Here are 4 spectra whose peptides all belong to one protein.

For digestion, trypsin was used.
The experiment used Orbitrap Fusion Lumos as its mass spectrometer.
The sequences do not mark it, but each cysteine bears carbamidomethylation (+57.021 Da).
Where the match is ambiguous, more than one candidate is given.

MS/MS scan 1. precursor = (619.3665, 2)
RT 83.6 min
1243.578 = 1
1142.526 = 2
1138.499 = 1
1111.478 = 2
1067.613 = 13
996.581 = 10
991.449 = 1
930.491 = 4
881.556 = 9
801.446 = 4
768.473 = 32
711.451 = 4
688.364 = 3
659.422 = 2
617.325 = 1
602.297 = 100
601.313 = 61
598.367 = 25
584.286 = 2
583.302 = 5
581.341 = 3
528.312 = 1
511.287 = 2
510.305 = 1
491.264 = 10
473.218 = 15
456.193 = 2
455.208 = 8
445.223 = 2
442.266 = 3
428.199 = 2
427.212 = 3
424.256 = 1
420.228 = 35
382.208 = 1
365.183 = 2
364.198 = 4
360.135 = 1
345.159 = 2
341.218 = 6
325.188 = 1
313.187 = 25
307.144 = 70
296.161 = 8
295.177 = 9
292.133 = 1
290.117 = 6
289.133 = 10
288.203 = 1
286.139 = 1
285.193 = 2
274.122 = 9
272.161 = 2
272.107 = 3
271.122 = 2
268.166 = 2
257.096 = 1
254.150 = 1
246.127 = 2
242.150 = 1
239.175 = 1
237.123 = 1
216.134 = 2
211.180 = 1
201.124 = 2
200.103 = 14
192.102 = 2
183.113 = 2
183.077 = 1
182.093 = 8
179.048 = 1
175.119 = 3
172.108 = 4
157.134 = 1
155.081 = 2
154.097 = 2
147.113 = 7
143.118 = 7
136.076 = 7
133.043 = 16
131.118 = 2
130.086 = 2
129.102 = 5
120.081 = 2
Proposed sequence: AVAN(+0.98)LGLPINVR
ID confidence: firm
Peak labels: 175.119 is y1; 598.367 is y5; 711.451 is y6; 768.473 is y7; 881.556 is y8; 996.581 is y9; 1067.613 is y10; 242.150 is b3; 581.341 is y5-NH3; 143.118 is a2

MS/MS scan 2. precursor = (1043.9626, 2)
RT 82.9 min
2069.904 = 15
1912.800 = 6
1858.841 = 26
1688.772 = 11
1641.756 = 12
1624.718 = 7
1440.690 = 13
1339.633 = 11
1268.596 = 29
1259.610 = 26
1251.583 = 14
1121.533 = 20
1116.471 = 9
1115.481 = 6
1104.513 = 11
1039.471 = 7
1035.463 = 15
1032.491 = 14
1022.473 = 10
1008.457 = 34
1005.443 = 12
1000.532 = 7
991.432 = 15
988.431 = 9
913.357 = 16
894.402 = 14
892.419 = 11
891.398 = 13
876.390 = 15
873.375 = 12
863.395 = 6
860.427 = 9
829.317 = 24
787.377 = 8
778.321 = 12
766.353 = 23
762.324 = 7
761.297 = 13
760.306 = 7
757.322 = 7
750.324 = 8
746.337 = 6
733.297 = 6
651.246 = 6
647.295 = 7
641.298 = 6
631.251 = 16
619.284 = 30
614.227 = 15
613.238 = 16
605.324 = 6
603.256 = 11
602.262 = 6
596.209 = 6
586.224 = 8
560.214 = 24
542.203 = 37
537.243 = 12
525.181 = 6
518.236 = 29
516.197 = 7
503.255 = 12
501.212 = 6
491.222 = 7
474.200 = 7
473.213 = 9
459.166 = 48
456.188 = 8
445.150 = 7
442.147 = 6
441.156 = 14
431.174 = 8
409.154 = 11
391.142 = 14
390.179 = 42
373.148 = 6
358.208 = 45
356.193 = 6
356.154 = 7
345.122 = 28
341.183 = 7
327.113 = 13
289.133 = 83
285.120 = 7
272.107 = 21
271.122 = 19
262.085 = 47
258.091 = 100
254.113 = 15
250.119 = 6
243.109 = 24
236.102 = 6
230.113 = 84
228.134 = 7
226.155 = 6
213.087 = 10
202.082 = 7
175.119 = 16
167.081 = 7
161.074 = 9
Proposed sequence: GMPCSNTAFLNQFTCKPN
ID confidence: firm
Peak labels: 230.113 is y2; 358.208 is y3; 518.236 is y4; 619.284 is y5; 766.353 is y6; 894.402 is y7; 1008.457 is y8; 1121.533 is y9; 1268.596 is y10; 1339.633 is y11; 1440.690 is y12; 1641.756 is y14; 213.087 is y2-NH3; 341.183 is y3-NH3; 501.212 is y4-NH3; 602.262 is y5-NH3; 876.390 is y7-H2O; 991.432 is y8-NH3; 1104.513 is y9-NH3; 1251.583 is y10-NH3; 1624.718 is y14-NH3; 161.074 is a2; 327.113 is internal PCS-H2O; 345.122 is internal PCS; 356.193 is internal LNQ; 390.179 is internal TCK; 391.142 is internal FTC-H2O; 409.154 is internal FTC; 459.166 is internal PCSN; 491.222 is internal NQFT; 537.243 is internal FTCK; 560.214 is internal PCSNT; 631.251 is internal PCSNTA

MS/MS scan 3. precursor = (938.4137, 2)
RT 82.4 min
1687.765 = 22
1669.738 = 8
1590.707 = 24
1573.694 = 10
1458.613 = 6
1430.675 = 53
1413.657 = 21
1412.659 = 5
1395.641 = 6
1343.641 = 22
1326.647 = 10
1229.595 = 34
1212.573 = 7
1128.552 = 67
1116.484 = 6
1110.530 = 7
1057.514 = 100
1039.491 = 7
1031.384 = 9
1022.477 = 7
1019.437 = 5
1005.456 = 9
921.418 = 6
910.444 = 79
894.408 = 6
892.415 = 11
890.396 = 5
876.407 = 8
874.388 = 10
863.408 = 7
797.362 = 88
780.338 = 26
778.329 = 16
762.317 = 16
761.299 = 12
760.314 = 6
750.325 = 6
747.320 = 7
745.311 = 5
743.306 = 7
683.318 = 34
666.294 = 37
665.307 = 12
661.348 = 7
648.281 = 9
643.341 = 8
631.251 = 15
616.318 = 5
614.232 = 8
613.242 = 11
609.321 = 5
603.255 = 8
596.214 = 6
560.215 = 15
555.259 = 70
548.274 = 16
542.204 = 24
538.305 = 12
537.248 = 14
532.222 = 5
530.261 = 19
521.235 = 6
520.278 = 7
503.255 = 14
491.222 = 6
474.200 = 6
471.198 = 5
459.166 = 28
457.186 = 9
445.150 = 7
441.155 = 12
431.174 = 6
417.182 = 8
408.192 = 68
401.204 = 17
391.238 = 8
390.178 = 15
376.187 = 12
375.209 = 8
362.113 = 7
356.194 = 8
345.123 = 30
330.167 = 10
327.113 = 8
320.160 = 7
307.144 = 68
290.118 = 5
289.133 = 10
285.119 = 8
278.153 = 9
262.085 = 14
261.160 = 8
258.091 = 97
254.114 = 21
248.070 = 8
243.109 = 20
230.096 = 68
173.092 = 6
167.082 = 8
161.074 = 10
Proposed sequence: GMPCSNTAFLNQFTCK
ID confidence: firm
Peak labels: 307.144 is y2; 408.192 is y3; 555.259 is y4; 683.318 is y5; 797.362 is y6; 910.444 is y7; 1057.514 is y8; 1128.552 is y9; 1229.595 is y10; 1343.641 is y11; 1430.675 is y12; 1590.707 is y13; 1687.765 is y14; 289.133 is y2-H2O; 290.118 is y2-NH3; 390.178 is y3-H2O; 537.248 is y4-H2O; 665.307 is y5-H2O; 666.294 is y5-NH3; 780.338 is y6-NH3; 1212.573 is y10-NH3; 1412.659 is y12-H2O; 1413.657 is y12-NH3; 1669.738 is y14-H2O; 161.074 is a2; 173.092 is internal TA; 230.096 is internal PC-CO; 243.109 is internal NQ; 248.070 is internal CS; 258.091 is internal PC; 261.160 is internal FL; 262.085 is internal TC; 320.160 is internal TAF; 327.113 is internal PCS-H2O; 345.123 is internal PCS; 356.194 is internal LNQ; 362.113 is internal CSN; 459.166 is internal PCSN; 491.222 is internal NQFT; 560.215 is internal PCSNT; 631.251 is internal PCSNTA

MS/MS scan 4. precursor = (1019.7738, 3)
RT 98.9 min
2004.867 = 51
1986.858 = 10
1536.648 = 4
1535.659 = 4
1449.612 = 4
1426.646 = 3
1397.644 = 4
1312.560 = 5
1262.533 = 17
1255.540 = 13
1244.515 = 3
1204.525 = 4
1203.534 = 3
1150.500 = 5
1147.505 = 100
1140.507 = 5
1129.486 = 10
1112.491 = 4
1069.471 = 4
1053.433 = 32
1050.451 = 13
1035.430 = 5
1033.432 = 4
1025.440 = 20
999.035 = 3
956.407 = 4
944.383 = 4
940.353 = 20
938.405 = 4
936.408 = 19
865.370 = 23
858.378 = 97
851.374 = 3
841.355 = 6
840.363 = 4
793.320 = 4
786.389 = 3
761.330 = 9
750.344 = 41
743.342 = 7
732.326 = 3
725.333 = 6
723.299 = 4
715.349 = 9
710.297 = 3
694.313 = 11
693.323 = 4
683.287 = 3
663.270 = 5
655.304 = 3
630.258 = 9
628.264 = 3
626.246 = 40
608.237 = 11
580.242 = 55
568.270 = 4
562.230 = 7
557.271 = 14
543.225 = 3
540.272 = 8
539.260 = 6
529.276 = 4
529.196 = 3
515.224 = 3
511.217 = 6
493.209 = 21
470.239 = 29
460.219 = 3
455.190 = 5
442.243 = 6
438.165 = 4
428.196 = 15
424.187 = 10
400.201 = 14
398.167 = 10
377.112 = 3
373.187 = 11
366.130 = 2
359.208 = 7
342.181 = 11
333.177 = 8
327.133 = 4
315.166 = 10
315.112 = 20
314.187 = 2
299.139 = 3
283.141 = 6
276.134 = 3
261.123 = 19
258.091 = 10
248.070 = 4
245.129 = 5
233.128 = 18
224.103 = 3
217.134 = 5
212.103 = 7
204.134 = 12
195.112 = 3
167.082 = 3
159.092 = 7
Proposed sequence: PYYSDPCGLPPFQSWDPNADGISCEGK
ID confidence: firm
Peak labels: 204.134 is y2; 333.177 is y3; 493.209 is y4; 580.242 is y5; 693.323 is y6; 750.344 is y7; 865.370 is y8; 936.408 is y9; 1050.451 is y10; 1147.505 is y11; 1262.533 is y12; 2004.867 is y18; 261.123 is b2; 424.187 is b3; 511.217 is b4; 626.246 is b5; 723.299 is b6; 940.353 is b8; 1053.433 is b9; 315.166 is y3-H2O; 562.230 is y5-H2O; 1033.432 is y10-NH3; 1129.486 is y11-H2O; 1244.515 is y12-H2O; 1986.858 is y18-H2O; 608.237 is b5-H2O; 1035.430 is b9-H2O; 233.128 is a2; 1025.440 is a9; 195.112 is internal PP; 212.103 is internal PN; 217.134 is internal PF-CO; 245.129 is internal PF; 248.070 is internal SC; 258.091 is internal PC; 276.134 is internal FQ; 283.141 is internal PNA; 299.139 is internal YY-CO; 315.112 is internal PCG; 327.133 is internal YY; 342.181 is internal PPF; 366.130 is internal YSD; 373.187 is internal PFQ; 377.112 is internal SCE; 398.167 is internal DPNA; 428.196 is internal PCGL; 455.190 is internal PNADG; 460.219 is internal PFQS; 470.239 is internal PPFQ; 529.196 is internal YYSD; 557.271 is internal PPFQS; 568.270 is internal PNADGI; 761.330 is internal PFQSWD; 159.092 is immonium W

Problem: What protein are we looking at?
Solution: Cytosol aminopeptidase (g.25466, A0A1B6F785, Cuerna arida).

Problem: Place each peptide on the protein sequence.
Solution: PYYSDPCGLPPFQSWDPNADGISCEGK (25-51), AVANLGLPINVR (342-353), GMPCSNTAFLNQFTCK (483-498), GMPCSNTAFLNQFTCKPN (483-500).

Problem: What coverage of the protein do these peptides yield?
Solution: 10% of the protein: 57 of 558 residues.